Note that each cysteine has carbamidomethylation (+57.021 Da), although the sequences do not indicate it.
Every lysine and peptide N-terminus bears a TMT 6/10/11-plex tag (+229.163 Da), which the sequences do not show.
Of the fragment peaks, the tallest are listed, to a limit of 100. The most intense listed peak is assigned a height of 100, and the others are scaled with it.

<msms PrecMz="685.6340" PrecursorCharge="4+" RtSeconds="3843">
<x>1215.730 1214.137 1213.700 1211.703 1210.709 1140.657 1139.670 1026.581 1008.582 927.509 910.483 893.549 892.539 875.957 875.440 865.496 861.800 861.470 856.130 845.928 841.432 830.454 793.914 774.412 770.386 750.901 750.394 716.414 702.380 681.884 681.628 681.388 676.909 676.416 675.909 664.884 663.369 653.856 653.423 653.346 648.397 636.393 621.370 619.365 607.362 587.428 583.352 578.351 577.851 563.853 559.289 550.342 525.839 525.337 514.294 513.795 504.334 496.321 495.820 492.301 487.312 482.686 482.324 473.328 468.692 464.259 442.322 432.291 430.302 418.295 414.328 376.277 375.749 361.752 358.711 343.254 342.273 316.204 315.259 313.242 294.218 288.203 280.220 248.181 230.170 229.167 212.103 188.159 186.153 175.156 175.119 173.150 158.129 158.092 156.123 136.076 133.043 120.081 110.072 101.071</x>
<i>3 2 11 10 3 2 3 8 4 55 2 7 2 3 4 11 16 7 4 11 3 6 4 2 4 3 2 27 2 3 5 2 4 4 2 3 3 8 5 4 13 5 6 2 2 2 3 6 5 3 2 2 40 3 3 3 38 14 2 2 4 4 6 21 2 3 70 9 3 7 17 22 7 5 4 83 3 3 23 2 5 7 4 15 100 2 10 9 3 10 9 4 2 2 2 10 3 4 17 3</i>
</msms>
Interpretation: KYLQYSSSCNGKYPK (highly likely)
Modified residues: only the fixed ones; Elemental formula: C113[13C]16H203N25[15N]4O33S; Share of listed intensity explained: 29%; Cleavages seen: 11 of 14; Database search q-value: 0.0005; Protein's organism: Bos taurus; Observed mass: 2738.507 Da
Fragment ions:
m/z 101.071: Imm-Q
m/z 133.043: Imm-C(cam)
m/z 136.076: Imm-Y
m/z 230.170: tag ion
m/z 294.218: b1++
m/z 375.749: b2++
m/z 376.277: y1
m/z 432.291: b3++
m/z 473.328: y2
m/z 487.312: b4-H2O++
m/z 496.321: b4++
m/z 525.839: y5++
m/z 577.851: b5++
m/z 578.351: b5++ isotope
m/z 587.428: b1
m/z 619.365: y3-NH3
m/z 621.370: b6++
m/z 636.393: y3
m/z 664.884: b7++
m/z 681.388: precursor-NH3++++

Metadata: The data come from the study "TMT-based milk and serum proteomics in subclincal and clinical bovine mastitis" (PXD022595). Origin (species): Bos taurus. Recorded for this sample: material: serum. Digestion: trypsin. Data acquired on Q Exactive.